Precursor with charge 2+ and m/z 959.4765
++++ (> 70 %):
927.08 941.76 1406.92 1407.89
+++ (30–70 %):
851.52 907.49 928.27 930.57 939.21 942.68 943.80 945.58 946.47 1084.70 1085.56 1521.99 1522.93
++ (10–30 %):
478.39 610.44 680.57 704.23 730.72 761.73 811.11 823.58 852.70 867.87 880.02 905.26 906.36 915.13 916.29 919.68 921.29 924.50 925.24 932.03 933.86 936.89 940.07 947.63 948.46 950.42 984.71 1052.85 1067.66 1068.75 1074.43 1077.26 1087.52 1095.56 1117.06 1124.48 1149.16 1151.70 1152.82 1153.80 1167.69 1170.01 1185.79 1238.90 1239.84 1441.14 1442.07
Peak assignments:
478.39 y4
680.57 b7
704.23 y13^2
761.73 y14^2
811.11 y15^2
851.52 y7
852.70 y7 M+1
867.87 y16^2
1067.66 b11
1068.75 b11 M+1
1151.70 y10
1238.90 y11
1239.84 y11 M+1
1406.92 y13
1407.89 y13 M+1
1521.99 y14
1522.93 y14 M+1
Likeliest peptide: LAIVDPASGDQPLYSEDK
Match probability: 99%
Calculated mass: 1916.9367 Da; Matched intensity: 30%; Source protein: Asparagine synthetase [glutamine-hydrolyzing] (SELMODRAFT_145135, D8R8X8); Protein positions: 50-67; Protein's organism: Selaginella moellendorffii

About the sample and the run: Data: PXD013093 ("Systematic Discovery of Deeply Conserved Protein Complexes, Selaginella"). Sampled organism(s): Selaginella moellendorffii. Proteins were cut into peptides with trypsin. The instrument in this experiment was Orbitrap Fusion Lumos. Low-resolution MS/MS; allow 0.5 m/z on fragment masses.